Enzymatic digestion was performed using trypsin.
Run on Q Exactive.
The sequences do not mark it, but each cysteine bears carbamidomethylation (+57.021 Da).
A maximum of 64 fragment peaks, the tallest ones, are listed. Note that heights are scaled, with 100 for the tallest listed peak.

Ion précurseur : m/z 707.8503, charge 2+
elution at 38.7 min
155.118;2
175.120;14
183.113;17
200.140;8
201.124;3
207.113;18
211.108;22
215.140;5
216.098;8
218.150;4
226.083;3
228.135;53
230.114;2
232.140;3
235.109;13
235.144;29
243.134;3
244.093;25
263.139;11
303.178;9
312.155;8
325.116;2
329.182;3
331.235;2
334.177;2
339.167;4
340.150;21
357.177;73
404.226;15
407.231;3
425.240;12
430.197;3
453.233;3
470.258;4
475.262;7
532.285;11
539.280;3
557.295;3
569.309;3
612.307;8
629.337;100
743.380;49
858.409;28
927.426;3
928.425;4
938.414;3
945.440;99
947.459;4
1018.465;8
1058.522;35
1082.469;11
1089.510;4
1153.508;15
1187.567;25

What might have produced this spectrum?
{"LNELSDNPGATQR": "firm, 99%"}

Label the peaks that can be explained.
175.12 -> y1, 183.11 -> internal LS-H2O, 200.14 -> a2, 201.12 -> internal LS, 211.11 -> b2-NH3, 215.14 -> internal EL-CO, 216.10 -> internal NE-CO, 226.08 -> internal NE-H2O, 228.14 -> b2, 230.11 -> internal TQ, 243.13 -> internal EL, 244.09 -> internal NE, 303.18 -> y2, 329.18 -> a3, 339.17 -> b3-H2O, 340.15 -> b3-NH3, 357.18 -> b3, 404.23 -> y3, 430.20 -> internal LSDN, 453.23 -> b4-NH3, 470.26 -> b4, 475.26 -> y4, 532.29 -> y5, 539.28 -> b5-H2O, 557.30 -> b5, 612.31 -> y6-NH3, 629.34 -> y6, 743.38 -> y7, 858.41 -> y8, 927.43 -> y9-H2O, 945.44 -> y9, 1058.52 -> y10, 1187.57 -> y11

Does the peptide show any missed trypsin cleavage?
Missed cleavages: none.

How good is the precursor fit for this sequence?
Calculated m/z 707.8497 implies an error of +0.9 ppm.

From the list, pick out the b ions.
b2, b3, b4 and b5.